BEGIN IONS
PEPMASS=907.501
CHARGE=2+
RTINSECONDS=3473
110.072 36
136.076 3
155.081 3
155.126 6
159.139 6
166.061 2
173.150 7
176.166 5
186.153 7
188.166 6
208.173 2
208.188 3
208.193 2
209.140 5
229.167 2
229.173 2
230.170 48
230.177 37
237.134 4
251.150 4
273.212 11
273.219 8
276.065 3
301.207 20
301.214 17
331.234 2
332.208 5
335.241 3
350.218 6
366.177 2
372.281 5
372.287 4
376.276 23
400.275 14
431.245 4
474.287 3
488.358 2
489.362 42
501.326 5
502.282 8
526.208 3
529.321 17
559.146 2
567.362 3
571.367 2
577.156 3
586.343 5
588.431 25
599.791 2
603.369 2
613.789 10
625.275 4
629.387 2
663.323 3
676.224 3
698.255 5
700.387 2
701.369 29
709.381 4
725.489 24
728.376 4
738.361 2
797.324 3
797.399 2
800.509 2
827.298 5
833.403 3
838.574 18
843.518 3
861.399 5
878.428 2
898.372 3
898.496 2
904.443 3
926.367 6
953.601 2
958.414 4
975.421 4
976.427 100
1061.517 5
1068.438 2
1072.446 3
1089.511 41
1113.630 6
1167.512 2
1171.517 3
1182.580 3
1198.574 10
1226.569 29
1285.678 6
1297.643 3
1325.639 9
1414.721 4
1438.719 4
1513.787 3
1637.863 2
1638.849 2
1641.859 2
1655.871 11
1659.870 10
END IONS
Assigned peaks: 976.427 -> b7; 230.170 -> cleaved tag; 489.362 -> y2; 1089.511 -> b8; 110.072 -> immonium H; 1226.569 -> b9; 701.369 -> b5; 588.431 -> y3; 725.489 -> y4; 376.276 -> y1; 301.207 -> b1; 838.574 -> y5; 529.321 -> b3; 400.275 -> b2; 273.212 -> a1; 613.789 -> b9++; 1198.574 -> a9; 1325.639 -> b10; 350.218 -> int IHV; 1285.678 -> y9; 1113.630 -> y7; 1061.517 -> a8; 501.326 -> a3; 861.399 -> b6; 209.140 -> int HV-CO; 586.343 -> b4; 372.281 -> a2; 958.414 -> b7-H2O; 237.134 -> int HV; 1438.719 -> b11; 1414.721 -> y10; 251.150 -> int IH; 1297.643 -> a10; 833.403 -> a6; 1513.787 -> y11; 526.208 -> int C[Carbamidomethyl]DIH; 663.323 -> b10++; 276.065 -> int DC[Carbamidomethyl]; 953.601 -> y6; 366.177 -> int DIH; 898.496 -> precursor-H2O++
Assignment: [TMT6plex]-AVEGDC[Carbamidomethyl]DIHVLK[TMT6plex]
Reliability: high
Mods: a TMT 6/10/11-plex tag on the N-terminus, carbamidomethylation on C6 and a TMT 6/10/11-plex tag on K12 | Theoretical neutral mass: 1812.9810 Da | Matched intensity: 70% | Bonds covered: 11 of 11 | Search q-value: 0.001 | From protein: Alpha-2-HS-glycoprotein (AHSG, P12763) | Taxon: Bos taurus | Termini: one end was not made by the enzyme | Order not fixed by the main ion series: none

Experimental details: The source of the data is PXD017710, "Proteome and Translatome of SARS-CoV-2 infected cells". Species: Homo sapiens. Conditions of this sample: run type: fraction series; material: cells; fraction: 3. Protein digestion was performed with trypsin. Fragmentation was carried out by HCD, with Q Exactive HF as the instrument.